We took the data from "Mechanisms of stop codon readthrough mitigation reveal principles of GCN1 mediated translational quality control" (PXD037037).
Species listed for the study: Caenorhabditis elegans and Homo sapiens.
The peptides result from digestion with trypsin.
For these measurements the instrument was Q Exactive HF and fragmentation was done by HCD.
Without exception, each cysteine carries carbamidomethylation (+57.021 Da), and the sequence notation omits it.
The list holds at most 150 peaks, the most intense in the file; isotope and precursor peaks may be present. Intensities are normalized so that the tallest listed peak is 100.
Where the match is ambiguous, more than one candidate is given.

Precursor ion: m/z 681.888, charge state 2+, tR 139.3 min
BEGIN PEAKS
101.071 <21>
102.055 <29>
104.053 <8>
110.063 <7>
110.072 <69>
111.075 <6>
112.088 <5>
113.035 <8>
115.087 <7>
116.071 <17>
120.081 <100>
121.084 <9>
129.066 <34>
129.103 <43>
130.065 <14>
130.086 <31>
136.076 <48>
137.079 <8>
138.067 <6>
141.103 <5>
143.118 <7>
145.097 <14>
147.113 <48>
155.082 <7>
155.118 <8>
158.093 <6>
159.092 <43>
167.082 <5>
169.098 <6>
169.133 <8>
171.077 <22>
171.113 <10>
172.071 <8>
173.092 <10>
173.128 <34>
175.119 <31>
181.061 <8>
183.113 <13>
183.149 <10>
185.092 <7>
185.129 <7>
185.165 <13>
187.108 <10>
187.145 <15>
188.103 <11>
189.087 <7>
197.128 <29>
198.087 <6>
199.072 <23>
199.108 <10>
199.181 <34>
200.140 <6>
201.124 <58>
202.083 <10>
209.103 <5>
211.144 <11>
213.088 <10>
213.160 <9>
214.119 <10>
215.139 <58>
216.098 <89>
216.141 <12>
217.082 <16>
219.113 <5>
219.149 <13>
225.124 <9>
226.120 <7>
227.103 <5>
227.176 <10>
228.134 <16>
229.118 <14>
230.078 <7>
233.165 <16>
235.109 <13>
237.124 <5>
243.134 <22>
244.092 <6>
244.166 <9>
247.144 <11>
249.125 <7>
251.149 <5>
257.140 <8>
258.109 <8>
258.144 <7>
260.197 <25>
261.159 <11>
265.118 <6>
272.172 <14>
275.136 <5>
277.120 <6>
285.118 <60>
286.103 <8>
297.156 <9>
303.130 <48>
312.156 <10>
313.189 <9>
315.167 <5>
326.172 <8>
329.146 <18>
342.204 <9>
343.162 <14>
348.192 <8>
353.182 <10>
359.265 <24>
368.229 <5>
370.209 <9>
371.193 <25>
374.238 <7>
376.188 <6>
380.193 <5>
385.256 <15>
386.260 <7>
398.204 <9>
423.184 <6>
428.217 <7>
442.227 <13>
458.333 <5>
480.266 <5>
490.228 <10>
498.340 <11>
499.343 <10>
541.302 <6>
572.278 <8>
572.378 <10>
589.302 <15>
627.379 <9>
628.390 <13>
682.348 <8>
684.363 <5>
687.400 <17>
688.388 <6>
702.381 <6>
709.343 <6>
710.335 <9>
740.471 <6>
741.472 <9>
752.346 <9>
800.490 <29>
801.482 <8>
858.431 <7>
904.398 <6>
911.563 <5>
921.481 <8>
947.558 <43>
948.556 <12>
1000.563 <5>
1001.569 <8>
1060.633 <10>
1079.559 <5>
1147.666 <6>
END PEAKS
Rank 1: TNSLFLDNVVLK
Confidence: near certain
Could also be: nothing close
Modified residues: none; Molecular formula: C62H103N15O19; Theoretical neutral mass: 1361.7555 Da; Intensity explained: 35%; Bond coverage: 10 of 11; Protein match: Trifunctional enzyme subunit alpha, mitochondrial (ech-1.2, Q9GYT0); Organism: Caenorhabditis elegans; Observed mass: 1361.761 Da
Assignments: 147.113 y1; 260.197 y2; 359.265 y3; 458.333 y4; 572.378 y5; 687.400 y6; 800.490 y7; 947.558 y8; 1060.633 y9; 1147.666 y10; 216.098 b2; 303.130 b3; 129.103 y1-H2O; 130.086 y1-NH3; 198.087 b2-H2O; 199.072 b2-NH3; 285.118 b3-H2O; 286.103 b3-NH3; 398.204 b4-H2O; 188.103 a2; 275.136 a3; 297.156 internal NSL-H2O; 313.189 internal NVV; 315.167 internal NSL; 329.146 internal DNV; 343.162 internal LDN; 348.192 internal SLF; 376.188 internal FLD; 428.217 internal DNVV; 442.227 internal LDNV; 490.228 internal FLDN; 120.081 Imm-F; 121.084 Imm-F isotope; 948.556 y8 isotope